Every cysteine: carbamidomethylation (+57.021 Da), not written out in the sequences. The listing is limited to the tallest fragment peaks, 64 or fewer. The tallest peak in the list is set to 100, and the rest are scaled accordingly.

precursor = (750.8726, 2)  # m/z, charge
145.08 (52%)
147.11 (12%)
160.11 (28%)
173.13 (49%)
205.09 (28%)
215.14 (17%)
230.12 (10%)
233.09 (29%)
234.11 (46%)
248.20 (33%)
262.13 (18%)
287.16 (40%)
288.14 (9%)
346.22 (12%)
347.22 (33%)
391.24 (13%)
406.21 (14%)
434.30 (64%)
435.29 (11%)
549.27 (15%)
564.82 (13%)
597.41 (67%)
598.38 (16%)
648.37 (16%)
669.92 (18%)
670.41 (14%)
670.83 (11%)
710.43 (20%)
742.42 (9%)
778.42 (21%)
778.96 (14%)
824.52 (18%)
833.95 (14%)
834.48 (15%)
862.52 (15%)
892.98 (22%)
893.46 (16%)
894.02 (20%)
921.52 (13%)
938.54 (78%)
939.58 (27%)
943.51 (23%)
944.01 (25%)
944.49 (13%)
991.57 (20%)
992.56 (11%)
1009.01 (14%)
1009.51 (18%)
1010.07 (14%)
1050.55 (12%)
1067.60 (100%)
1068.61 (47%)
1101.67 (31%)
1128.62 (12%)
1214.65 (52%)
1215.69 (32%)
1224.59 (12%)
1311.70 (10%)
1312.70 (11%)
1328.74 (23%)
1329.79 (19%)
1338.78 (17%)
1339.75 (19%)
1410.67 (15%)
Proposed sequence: TANFENNIYSVTK
Conf.: 99%
PTMs: none; Chemical formula: C66H101N17O23; Calculated monoisotopic mass: 1499.7256 Da; From protein: Uncharacterized protein (Nmar_1483, A9A4S5); Order taken from the database: T1-A2
Annotation: a2 (145.08), y1 (147.11), b2 (173.13), y2-H2O (230.12), y2 (248.20), b3 (287.16), y3 (347.22), a4 (406.21), y4 (434.30), y4 isotope (435.29), y5 (597.41), y5 isotope (598.38), y6 (710.43), y7 (824.52), y8-NH3 (921.52), y8 (938.54), y8 isotope (939.58), y9-NH3 or b9-NH3 (1050.55), y9 (1067.60), y9 isotope (1068.61), y10 (1214.65), y10 isotope (1215.69), y11-NH3 (1311.70), y11 (1328.74), y11 isotope (1329.79)

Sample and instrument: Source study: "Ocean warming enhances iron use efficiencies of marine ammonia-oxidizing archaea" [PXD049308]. Species sampled: Nitrosopumilus maritimus SCM1. Sample conditions: strain: SCM1; material: whole cells; medium: trace metal clean medium with 1 mM ammonia. Proteins were proteolysed with trypsin. Acquired on Orbitrap Fusion. MS2 resolution: low (0.5 m/z tolerance).